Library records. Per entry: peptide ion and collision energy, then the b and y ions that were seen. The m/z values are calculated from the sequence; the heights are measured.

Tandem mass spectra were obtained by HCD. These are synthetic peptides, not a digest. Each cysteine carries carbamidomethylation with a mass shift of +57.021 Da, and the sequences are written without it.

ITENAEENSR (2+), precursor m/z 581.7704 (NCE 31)
m/z=175.119; abundance=5; id=y1 / m/z=215.139; abundance=27; id=b2 / m/z=262.151; abundance=5; id=y2 / m/z=376.194; abundance=10; id=y3 / m/z=505.237; abundance=27; id=y4 / m/z=634.279; abundance=46; id=y5 / m/z=705.316; abundance=44; id=y6 / m/z=819.359; abundance=78; id=y7
m/z=948.402; abundance=100; id=y8 / m/z=1049.449; abundance=64; id=y9

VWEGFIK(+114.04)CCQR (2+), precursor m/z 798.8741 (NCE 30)
m/z=175.119; abundance=13; id=y1 / m/z=286.155; abundance=64; id=b2 / m/z=303.178; abundance=6; id=y2 / m/z=415.198; abundance=15; id=b3 / m/z=463.208; abundance=11; id=y3 / m/z=472.219; abundance=14; id=b4 / m/z=489.734; abundance=10; id=y6(2+) / m/z=563.268; abundance=8; id=y7(2+)
m/z=591.779; abundance=13; id=y8(2+) / m/z=619.287; abundance=14; id=b5 / m/z=623.239; abundance=65; id=y4 / m/z=647.789; abundance=7; id=b9(2+) / m/z=656.300; abundance=23; id=y9(2+) / m/z=732.372; abundance=4; id=b6 / m/z=749.340; abundance=30; id=y10(2+) / m/z=865.377; abundance=92; id=y5
m/z=978.461; abundance=72; id=y6 / m/z=1125.529; abundance=30; id=y7 / m/z=1182.551; abundance=100; id=y8 / m/z=1294.571; abundance=5; id=b9 / m/z=1311.593; abundance=92; id=y9 / m/z=1497.673; abundance=4; id=y10

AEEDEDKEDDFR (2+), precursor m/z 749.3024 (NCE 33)
m/z=175.119; abundance=11; id=y1 / m/z=201.087; abundance=41; id=b2 / m/z=322.187; abundance=100; id=y2 / m/z=330.130; abundance=10; id=b3 / m/z=437.214; abundance=15; id=y3 / m/z=445.157; abundance=8; id=b4 / m/z=462.707; abundance=4; id=y7(2+) / m/z=527.228; abundance=3; id=y8(2+)
m/z=552.241; abundance=13; id=y4 / m/z=584.741; abundance=18; id=y9(2+) / m/z=649.263; abundance=28; id=y10(2+) / m/z=681.284; abundance=25; id=y5 / m/z=689.226; abundance=4; id=b6 / m/z=713.784; abundance=10; id=y11(2+) / m/z=809.379; abundance=21; id=y6 / m/z=924.406; abundance=23; id=y7
m/z=1053.448; abundance=13; id=y8 / m/z=1061.391; abundance=4; id=b9 / m/z=1168.475; abundance=13; id=y9 / m/z=1176.417; abundance=17; id=b10 / m/z=1297.518; abundance=14; id=y10

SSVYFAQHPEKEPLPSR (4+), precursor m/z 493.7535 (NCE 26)
m/z=175.071; abundance=26; id=b2 / m/z=175.119; abundance=3; id=y1 / m/z=180.106; abundance=3; id=y3(2+) / m/z=262.151; abundance=1; id=y2 / m/z=274.140; abundance=7; id=b3 / m/z=285.174; abundance=16; id=y5(2+) / m/z=359.204; abundance=38; id=y3 / m/z=397.216; abundance=1; id=y10(3+)
m/z=413.743; abundance=2; id=y7(2+) / m/z=437.203; abundance=2; id=b4 / m/z=463.581; abundance=10; id=y12(3+) / m/z=472.288; abundance=2; id=y4 / m/z=512.604; abundance=50; id=y13(3+) / m/z=526.790; abundance=16; id=y9(2+) / m/z=566.958; abundance=100; id=y14(3+) / m/z=569.341; abundance=30; id=y5
m/z=595.320; abundance=11; id=y10(2+) / m/z=599.981; abundance=25; id=y15(3+) / m/z=628.992; abundance=4; id=y16(3+) / m/z=659.349; abundance=8; id=y11(2+) / m/z=694.868; abundance=61; id=y12(2+) / m/z=698.383; abundance=3; id=y6 / m/z=768.402; abundance=69; id=y13(2+) / m/z=826.478; abundance=1; id=y7
m/z=849.934; abundance=21; id=y14(2+) / m/z=1052.573; abundance=4; id=y9

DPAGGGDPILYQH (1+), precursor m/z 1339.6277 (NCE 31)
m/z=156.077; abundance=26; id=y1 / m/z=213.087; abundance=4; id=b2 / m/z=284.135; abundance=15; id=y2 / m/z=341.146; abundance=5; id=b4 / m/z=398.167; abundance=5; id=b5 / m/z=447.199; abundance=32; id=y3 / m/z=455.188; abundance=55; id=b6 / m/z=560.283; abundance=41; id=y4
m/z=570.215; abundance=54; id=b7 / m/z=667.268; abundance=13; id=b8 / m/z=673.367; abundance=3; id=y5 / m/z=770.420; abundance=100; id=y6 / m/z=780.352; abundance=42; id=b9 / m/z=885.446; abundance=5; id=y7 / m/z=893.436; abundance=43; id=b10 / m/z=942.468; abundance=5; id=y8
m/z=999.489; abundance=5; id=y9 / m/z=1056.500; abundance=41; id=b11 / m/z=1127.548; abundance=10; id=y11 / m/z=1184.558; abundance=10; id=b12 / m/z=1224.601; abundance=46; id=y12

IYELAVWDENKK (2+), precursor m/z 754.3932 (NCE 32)
m/z=147.113; abundance=6; id=y1 / m/z=275.208; abundance=8; id=y2 / m/z=277.155; abundance=92; id=b2 / m/z=389.251; abundance=19; id=y3 / m/z=406.197; abundance=100; id=b3 / m/z=410.203; abundance=2; id=y6(2+) / m/z=459.738; abundance=4; id=y7(2+) / m/z=495.256; abundance=5; id=y8(2+)
m/z=518.293; abundance=24; id=y4 / m/z=519.281; abundance=14; id=b4 / m/z=551.798; abundance=10; id=y9(2+) / m/z=590.318; abundance=11; id=b5 / m/z=616.320; abundance=13; id=y10(2+) / m/z=633.320; abundance=32; id=y5 / m/z=689.387; abundance=4; id=b6 / m/z=697.851; abundance=15; id=y11(2+)
m/z=819.400; abundance=88; id=y6 / m/z=918.468; abundance=63; id=y7 / m/z=989.505; abundance=77; id=y8 / m/z=990.493; abundance=28; id=b8 / m/z=1102.589; abundance=40; id=y9 / m/z=1231.632; abundance=46; id=y10 / m/z=1394.695; abundance=9; id=y11

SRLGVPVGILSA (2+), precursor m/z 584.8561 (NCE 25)
m/z=177.087; abundance=35; id=y2 / m/z=244.140; abundance=1; id=b2 / m/z=290.171; abundance=23; id=y3 / m/z=383.732; abundance=12; id=b8(2+) / m/z=403.255; abundance=1; id=y4 / m/z=440.274; abundance=59; id=b9(2+) / m/z=460.277; abundance=3; id=y5 / m/z=496.816; abundance=45; id=b10(2+)
m/z=513.314; abundance=34; id=b5 / m/z=540.332; abundance=36; id=b11(2+) / m/z=656.398; abundance=22; id=y7 / m/z=709.436; abundance=14; id=b7 / m/z=766.457; abundance=32; id=b8 / m/z=879.541; abundance=100; id=b9 / m/z=992.625; abundance=45; id=b10

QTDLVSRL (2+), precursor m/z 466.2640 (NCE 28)
m/z=132.102; abundance=7; id=y1 / m/z=230.114; abundance=8; id=b2 / m/z=288.203; abundance=5; id=y2 / m/z=294.197; abundance=2; id=y5(2+) / m/z=345.140; abundance=2; id=b3 / m/z=375.235; abundance=87; id=y3 / m/z=400.717; abundance=24; id=b7(2+) / m/z=474.303; abundance=100; id=y4
m/z=587.388; abundance=28; id=y5 / m/z=702.414; abundance=57; id=y6 / m/z=803.462; abundance=16; id=y7